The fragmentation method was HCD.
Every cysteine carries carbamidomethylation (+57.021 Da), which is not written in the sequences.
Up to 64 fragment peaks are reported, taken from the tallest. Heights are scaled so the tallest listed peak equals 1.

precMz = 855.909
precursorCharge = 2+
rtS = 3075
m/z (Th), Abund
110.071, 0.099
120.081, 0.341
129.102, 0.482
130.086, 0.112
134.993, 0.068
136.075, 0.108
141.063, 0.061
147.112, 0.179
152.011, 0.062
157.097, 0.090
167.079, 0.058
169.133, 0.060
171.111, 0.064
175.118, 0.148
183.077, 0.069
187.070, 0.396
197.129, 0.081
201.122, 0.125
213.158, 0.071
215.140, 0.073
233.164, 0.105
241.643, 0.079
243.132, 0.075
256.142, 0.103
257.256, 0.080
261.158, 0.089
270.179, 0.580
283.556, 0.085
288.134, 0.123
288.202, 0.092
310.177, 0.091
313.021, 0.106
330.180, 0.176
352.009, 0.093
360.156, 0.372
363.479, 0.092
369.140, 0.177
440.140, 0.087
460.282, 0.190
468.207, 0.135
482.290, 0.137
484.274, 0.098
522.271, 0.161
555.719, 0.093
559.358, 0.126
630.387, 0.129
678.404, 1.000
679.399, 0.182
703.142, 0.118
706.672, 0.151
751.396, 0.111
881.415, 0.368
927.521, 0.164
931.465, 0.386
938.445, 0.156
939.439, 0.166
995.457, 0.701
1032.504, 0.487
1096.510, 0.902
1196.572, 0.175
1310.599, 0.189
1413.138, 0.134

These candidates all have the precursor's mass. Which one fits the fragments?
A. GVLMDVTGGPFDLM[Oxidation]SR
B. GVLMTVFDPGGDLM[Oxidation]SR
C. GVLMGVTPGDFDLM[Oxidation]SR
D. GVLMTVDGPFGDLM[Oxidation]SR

Best fit: A
Matched b and y ions per candidate: 9 for A, 5 for B, 5 for C and 7 for D.

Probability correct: 99%
Fragment annotation:
- 120.081: immonium F
- 129.102: a2+
- 157.097: b2+
- 175.118: y1+
- 270.179: b3+
- 360.156: int(LMD)
- 522.271: y4+
- 881.415: y7+
- 931.465: y9-CH4SO+
- 938.445: y8+
- 995.457: y9+
- 1032.504: y10-CH4SO+
- 1096.510: y10+
- 1310.599: y12+